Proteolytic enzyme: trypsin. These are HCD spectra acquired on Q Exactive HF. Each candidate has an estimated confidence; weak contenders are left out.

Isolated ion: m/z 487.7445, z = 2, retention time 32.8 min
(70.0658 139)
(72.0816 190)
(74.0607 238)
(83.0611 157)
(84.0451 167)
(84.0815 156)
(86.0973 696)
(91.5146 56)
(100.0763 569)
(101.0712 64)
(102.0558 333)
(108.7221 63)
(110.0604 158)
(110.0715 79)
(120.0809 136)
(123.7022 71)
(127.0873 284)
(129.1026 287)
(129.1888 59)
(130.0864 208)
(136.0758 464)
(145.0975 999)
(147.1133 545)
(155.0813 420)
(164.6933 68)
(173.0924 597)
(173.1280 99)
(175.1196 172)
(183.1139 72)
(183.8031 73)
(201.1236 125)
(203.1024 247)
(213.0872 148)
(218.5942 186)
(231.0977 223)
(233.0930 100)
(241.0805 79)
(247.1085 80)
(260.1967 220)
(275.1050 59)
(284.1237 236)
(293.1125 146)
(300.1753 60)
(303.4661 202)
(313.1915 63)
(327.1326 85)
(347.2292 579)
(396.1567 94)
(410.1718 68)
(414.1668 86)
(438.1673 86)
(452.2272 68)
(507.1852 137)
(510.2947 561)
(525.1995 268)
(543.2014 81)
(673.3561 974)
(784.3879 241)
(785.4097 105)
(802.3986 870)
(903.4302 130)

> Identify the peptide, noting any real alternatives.
ATEYYSIK (0.99)

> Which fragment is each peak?
74.0607 = imm. T | 84.0451 = imm. E-H2O | 84.0815 = imm. K-NH3 | 86.0973 = imm. L/I | 102.0558 = imm. E | 129.1026 = y1-H2O+ | 130.0864 = y1-NH3+ | 136.0758 = imm. Y | 145.0975 = a2+ | 147.1133 = y1+ | 155.0813 = b2-H2O+ | 173.0924 = b2+ | 173.1280 = internal-SI-CO | 183.1139 = internal-SI-H2O | 201.1236 = internal-SI | 203.1024 = internal-TE-CO | 213.0872 = internal-TE-H2O | 231.0977 = internal-TE | 260.1967 = y2+ | 275.1050 = internal-EY-H2O | 284.1237 = b3-H2O+ | 293.1125 = internal-EY | 327.1326 = internal-YY | 347.2292 = y3+ | 396.1567 = internal-YYS-H2O | 414.1668 = internal-YYS | 452.2272 = y7++ | 510.2947 = y4+ | 673.3561 = y5+ | 784.3879 = y6-H2O+ | 802.3986 = y6+